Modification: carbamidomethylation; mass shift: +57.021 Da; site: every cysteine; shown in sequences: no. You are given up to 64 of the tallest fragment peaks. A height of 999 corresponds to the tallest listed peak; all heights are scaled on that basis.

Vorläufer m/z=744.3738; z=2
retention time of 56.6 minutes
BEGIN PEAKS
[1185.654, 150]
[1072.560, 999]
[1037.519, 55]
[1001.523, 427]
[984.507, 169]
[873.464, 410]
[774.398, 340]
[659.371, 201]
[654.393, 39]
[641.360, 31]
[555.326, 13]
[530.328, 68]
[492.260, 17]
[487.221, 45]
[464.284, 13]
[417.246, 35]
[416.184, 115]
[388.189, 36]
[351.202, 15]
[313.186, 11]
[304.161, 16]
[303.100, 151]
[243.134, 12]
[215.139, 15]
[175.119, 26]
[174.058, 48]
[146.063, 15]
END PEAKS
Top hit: [+42.0106]-MEIAQVDEIIER
ID confidence: 0.99
Chemical formula: C63H106N16O23S | Calculated monoisotopic mass: 1486.7337 Da | Precursor error: -0.5 ppm | Matched intensity: 96% | Bonds covered: 11 of 11 | Protein: Serine/threonine-protein phosphatase (PPAR00522_LOCUS22106, A0A7S0VX43) | Residues: 1-12 | Neutral mass: 1486.733 Da | Order not shown by the fragments: none
Peak identities: 146.063 a1 | 174.058 b1 | 175.119 y1 | 215.139 EI-CO internal | 243.134 EI internal | 303.100 b2 | 304.161 y2 | 313.186 IAQ internal | 388.189 a3 | 416.184 b3 | 417.246 y3 | 487.221 b4 | 492.260 y8-H2O^2 | 530.328 y4 | 641.360 y5-H2O | 659.371 y5 | 774.398 y6 | 873.464 y7 | 984.507 y8-NH3 | 1001.523 y8 | 1072.560 y9 | 1185.654 y10

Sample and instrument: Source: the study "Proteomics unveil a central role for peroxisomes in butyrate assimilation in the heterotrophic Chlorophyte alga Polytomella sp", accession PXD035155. This one is from Polytomella sp. SAG 198.80. Sample details: strain: SAG 198.80; material: cells; medium: HAP medium with acetate (1 gC/L); time: exponential growth phase. Digestion: trypsin. The mass spectrometer used for acquisition was Q Exactive HF.